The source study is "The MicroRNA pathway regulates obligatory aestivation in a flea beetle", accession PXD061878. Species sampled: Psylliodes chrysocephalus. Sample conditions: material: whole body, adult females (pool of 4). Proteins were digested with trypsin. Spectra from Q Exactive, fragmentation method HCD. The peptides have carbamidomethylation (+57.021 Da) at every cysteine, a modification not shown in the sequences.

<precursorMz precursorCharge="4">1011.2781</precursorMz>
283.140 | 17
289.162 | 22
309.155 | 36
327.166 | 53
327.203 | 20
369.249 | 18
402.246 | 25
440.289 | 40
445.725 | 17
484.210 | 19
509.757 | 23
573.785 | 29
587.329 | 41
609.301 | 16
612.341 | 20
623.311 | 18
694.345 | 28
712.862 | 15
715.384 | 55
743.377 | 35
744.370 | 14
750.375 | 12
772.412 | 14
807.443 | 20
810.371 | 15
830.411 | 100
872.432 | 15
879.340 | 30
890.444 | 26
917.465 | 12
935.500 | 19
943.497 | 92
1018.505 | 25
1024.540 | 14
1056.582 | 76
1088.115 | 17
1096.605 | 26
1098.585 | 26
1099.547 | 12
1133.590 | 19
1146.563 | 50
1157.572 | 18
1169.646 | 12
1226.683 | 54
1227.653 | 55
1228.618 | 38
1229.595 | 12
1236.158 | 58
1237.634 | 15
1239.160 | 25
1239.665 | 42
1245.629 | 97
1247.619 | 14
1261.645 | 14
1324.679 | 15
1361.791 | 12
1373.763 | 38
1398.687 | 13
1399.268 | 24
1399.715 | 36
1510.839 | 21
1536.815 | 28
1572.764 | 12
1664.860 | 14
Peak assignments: 283.140 -> int QPG, 289.162 -> y2, 309.155 -> int PTQ-H2O, 327.166 -> int PTQ, 402.246 -> y3, 587.329 -> y5, 609.301 -> int PTQPGQ, 612.341 -> b6, 715.384 -> y6, 743.377 -> b7, 830.411 -> y7, 872.432 -> b8-H2O, 890.444 -> b8, 943.497 -> y8, 1018.505 -> b9, 1056.582 -> y9, 1146.563 -> b10, 1226.683 -> y11, 1227.653 -> y22-NH3++, 1236.158 -> y22++, 1245.629 -> b11, 1324.679 -> b12-H2O, 1373.763 -> y12, 1536.815 -> y13
Candidates:
1) TPATIQMFQQVPTQPGQNSPLLQYFGILLDQGQLNR 99%
PTMs: none; Theoretical neutral mass: 4041.0782 Da; Mass error: +1.3 ppm; Matched intensity: 57%; Cleavages seen: 17 of 35; Measured neutral mass: 4041.083 Da